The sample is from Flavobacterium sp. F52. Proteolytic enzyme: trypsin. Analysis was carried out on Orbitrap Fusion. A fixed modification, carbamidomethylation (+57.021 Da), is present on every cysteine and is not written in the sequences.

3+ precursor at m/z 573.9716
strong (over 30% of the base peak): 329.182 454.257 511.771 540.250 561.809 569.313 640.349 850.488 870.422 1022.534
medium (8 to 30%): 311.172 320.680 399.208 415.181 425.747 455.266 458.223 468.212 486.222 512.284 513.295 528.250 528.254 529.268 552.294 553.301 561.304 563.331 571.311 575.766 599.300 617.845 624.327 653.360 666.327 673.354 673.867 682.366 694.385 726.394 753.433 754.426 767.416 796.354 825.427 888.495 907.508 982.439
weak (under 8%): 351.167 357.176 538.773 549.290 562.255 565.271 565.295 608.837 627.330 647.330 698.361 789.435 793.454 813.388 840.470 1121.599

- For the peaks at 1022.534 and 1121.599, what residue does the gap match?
  For a gap of 99.065, the match is valine (V), with residue mass 99.068.

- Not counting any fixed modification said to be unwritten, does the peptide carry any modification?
  Yes, this peptide carries deamidation on N2.

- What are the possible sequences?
  AN(+0.98)GLEIVDGPLAGLHSR (confident)

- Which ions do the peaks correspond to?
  [(320.680, "y_6++"), (329.182, "a_4"), (357.176, "b_4"), (399.208, "y_3"), (415.181, "int. N(+0.98)GLE"), (425.747, "y_8++"), (454.257, "y_9++"), (458.223, "a_5"), (468.212, "b_5-H2O"), (486.222, "b_5"), (511.771, "y_10++"), (561.304, "y_11++"), (561.809, "y_11++ M+1"), (569.313, "y_5"), (599.300, "b_6"), (608.837, "y_12-H2O++"), (617.845, "y_12++"), (640.349, "y_6"), (673.354, "y_13-H2O++"), (682.366, "y_13++"), (698.361, "b_7"), (753.433, "y_7"), (767.416, "y_15++"), (813.388, "b_8"), (850.488, "y_8"), (870.422, "b_9"), (907.508, "y_9"), (1022.534, "y_10"), (1121.599, "y_11")]